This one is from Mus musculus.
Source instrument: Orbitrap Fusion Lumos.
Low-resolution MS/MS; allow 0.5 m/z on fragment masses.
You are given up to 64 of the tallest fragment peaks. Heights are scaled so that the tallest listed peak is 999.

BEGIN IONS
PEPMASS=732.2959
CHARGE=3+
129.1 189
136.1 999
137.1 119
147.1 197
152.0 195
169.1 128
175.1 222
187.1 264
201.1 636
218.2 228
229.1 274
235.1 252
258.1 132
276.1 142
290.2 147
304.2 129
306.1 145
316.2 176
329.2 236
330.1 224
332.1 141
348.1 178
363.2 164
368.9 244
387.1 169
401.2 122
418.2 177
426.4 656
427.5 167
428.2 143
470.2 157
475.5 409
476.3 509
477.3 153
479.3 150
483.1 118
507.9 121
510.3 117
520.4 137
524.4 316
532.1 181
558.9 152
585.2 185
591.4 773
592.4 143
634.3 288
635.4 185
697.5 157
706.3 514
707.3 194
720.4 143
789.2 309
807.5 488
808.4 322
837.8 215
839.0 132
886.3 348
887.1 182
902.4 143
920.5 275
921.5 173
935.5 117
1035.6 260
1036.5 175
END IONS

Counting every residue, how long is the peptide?
It contains 18 residues.

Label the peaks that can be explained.
y(1) 175.1
a(2) 201.1
b(2) 229.1
y(2)-H2O 258.1
y(2) 276.1
y(3) 363.2
y(4) 476.3
y(4) iso1 477.3
y(5) 591.4
y(5) iso1 592.4
y(6) 706.3
y(6) iso1 707.3
y(7) 807.5
y(7) iso1 808.4
y(14)-H3PO4++ 837.8
y(8)-H2O 902.4
y(8) 920.5
y(8) iso1 921.5
y(15)++ 935.5
y(9) 1035.6
y(9) iso1 1036.5

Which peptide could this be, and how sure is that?
VEPPHS[Phospho]S[Phospho]HEDLTDDLSTR (confidence 98%)

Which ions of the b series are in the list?
b2.

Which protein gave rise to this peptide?
Transmembrane protein 94 (Tmem94, Q7TSH8), residues 439 to 456.

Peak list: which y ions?
y1, y2, y3, y4, y5, y6, y7, y8, y9 and y15.

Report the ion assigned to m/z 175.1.
The ion observed at m/z 175.1 is y(1). It represents the last residue (R), charge 1+.